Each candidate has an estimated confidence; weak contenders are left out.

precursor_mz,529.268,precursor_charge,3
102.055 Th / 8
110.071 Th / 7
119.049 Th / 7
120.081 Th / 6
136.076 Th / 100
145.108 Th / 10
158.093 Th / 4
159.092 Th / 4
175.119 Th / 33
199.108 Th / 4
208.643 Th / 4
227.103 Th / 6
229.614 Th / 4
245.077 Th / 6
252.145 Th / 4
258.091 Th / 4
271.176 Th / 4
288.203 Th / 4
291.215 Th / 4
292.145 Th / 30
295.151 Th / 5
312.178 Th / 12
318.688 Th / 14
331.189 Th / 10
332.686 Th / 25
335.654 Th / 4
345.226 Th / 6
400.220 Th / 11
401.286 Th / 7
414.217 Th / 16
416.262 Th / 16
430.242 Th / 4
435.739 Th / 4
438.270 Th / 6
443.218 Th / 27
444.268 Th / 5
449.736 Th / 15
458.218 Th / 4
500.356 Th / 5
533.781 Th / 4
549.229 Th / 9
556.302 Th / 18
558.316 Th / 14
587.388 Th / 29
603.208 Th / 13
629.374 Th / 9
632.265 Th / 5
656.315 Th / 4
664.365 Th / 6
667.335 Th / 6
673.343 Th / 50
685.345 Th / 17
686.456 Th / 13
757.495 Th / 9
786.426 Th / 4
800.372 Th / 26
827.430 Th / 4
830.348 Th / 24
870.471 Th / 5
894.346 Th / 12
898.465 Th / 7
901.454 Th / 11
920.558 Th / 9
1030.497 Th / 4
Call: [iTRAQ4plex]-WLNDLDELMHR
Est. probability: 99%
Formula: C67[13C]3H108N19[15N]O20S
Bond coverage: 10 of 10
Protein match: Dynein, axonemal, heavy chain 10 (Dnah10, D3YYQ8)
Location: 3454-3464
Protein's organism: Mus musculus
What each peak is: 175.119 [y1 +R]; 312.178 [y2 +H]; 443.218 [y3 +M]; 556.302 [y4 +L]; 685.345 [y5 +E]; 800.372 [y6 +D]; 331.189 [b1 +[iTRAQ4plex]-W]; 444.268 [b2 +L]; 558.316 [b3 +N]; 673.343 [b4 +D]; 786.426 [b5 +L]; 901.454 [b6 +D]; 1030.497 [b7 +E]; 158.093 [y1-17]; 295.151 [y2-17]; 667.335 [y5-18]; 656.315 [b4-17]; 102.055 [imm. E]; 110.071 [imm. H]; 159.092 [imm. W]; 145.108 [intact tag]

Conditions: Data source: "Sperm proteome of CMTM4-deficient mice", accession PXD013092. The biological source of the sample is Mus musculus. The sample: material: sperm; itraq mix: Cmtm4 knockout and wild type. Protease: trypsin. For these measurements the instrument was Q Exactive.